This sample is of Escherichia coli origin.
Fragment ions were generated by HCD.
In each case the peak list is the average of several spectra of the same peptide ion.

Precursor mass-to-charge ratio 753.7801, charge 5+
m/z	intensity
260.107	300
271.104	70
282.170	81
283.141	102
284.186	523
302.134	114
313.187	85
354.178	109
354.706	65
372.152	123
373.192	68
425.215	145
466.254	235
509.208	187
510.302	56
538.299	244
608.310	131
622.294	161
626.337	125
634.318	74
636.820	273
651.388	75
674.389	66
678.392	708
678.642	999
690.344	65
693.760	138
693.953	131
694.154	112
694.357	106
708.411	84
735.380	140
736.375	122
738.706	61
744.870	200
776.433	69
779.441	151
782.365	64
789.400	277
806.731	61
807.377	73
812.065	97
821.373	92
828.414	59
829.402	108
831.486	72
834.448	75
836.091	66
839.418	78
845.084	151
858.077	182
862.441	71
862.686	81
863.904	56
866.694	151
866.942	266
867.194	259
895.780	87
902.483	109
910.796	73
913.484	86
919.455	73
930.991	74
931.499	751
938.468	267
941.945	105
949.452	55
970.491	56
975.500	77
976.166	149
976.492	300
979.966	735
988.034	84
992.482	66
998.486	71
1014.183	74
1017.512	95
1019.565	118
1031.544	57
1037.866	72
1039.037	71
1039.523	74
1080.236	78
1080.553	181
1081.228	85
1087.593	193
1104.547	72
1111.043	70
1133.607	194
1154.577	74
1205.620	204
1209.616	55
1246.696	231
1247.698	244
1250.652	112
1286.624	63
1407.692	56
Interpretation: SDVPQGAAILGAISGAHHVHQMAEHYGVPVILHTDH (prob. 99%)
Mods: none
Molecular formula: C166H254N50O49S
Theoretical neutral mass: 3763.8641 Da
Backbone bonds with an ion: 18 of 35
Organism: Escherichia coli
Annotation: 271.104 y2, 283.141 internal-PQG, 302.134 b3, 313.187 internal-GAAI, 354.178 internal-PQGA, 372.152 y3, 425.215 internal-PQGAA, 466.254 y8++, 509.208 y4, 538.299 internal-PQGAAI, 622.294 y5, 694.357 y12++, 735.380 y6, 736.375 y35^5, 834.448 y7, 839.418 b9, 858.077 y23+++, 895.780 y24+++, 913.484 y8-H2O, 919.455 y25+++, 931.499 y8, 938.468 y26+++, 976.166 y27+++, 976.492 y27+++ isotope, 992.482 y17++, 1080.553 b12, 1087.593 y10, 1250.652 y11, 1286.624 y23++